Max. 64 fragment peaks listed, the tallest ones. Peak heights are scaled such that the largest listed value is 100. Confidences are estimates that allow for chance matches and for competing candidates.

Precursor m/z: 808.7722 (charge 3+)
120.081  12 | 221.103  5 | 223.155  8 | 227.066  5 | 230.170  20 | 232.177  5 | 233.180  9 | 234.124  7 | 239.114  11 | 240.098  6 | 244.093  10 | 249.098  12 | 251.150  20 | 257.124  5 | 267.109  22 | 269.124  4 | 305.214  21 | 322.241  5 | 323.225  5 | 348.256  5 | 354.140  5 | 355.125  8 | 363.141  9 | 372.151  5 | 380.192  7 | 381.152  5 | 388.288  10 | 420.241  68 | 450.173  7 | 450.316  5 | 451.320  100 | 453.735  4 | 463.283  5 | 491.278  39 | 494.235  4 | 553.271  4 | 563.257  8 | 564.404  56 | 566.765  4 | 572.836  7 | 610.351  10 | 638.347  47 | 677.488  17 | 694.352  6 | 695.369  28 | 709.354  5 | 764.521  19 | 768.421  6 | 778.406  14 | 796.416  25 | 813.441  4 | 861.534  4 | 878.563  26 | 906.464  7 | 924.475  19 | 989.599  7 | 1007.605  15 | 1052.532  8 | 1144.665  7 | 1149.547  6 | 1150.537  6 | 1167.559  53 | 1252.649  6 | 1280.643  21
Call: [TMTpro]-DAFGTQQDLHENSLLK[TMTpro], 99%
Elemental formula: C94[13C]14H172N24[15N]4O34
Precursor error: +0.2 ppm
Intensity explained: 84%
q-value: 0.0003
Measured neutral mass: 2423.295 Da
Order not fixed by the main ion series: none
Ion assignments:
451.32  y1
564.40  y2
677.49  y3
764.52  y4
878.56  y5
1007.61  y6
1144.67  y7
572.84  y7(2+)
420.24  b1
491.28  b2
638.35  b3
695.37  b4
796.42  b5
924.48  b6
1052.53  b7
1167.56  b8
1280.64  b9
709.35  b10(2+)
861.53  y5-NH3
989.60  y6-H2O
778.41  b5-H2O
906.46  b6-H2O
1149.55  b8-H2O
1150.54  b8-NH3
463.28  a2
610.35  a3
768.42  a5
1252.65  a9
223.16  internal-LH-CO
239.11  internal-HE-CO
244.09  internal-QD
249.10  internal-HE-H2O
251.15  internal-LH
257.12  internal-QQ
267.11  internal-HE
363.14  internal-HEN-H2O
372.15  internal-QQD
380.19  internal-LHE
381.15  internal-HEN
494.24  internal-QDLH
120.08  imm. F
305.21  cleaved tag

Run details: The sample material stems from Rattus norvegicus. Experimental condition: material: whole brain. Enzyme used for proteolysis: trypsin. Instrument used: Orbitrap Fusion. Fragmentation used: HCD.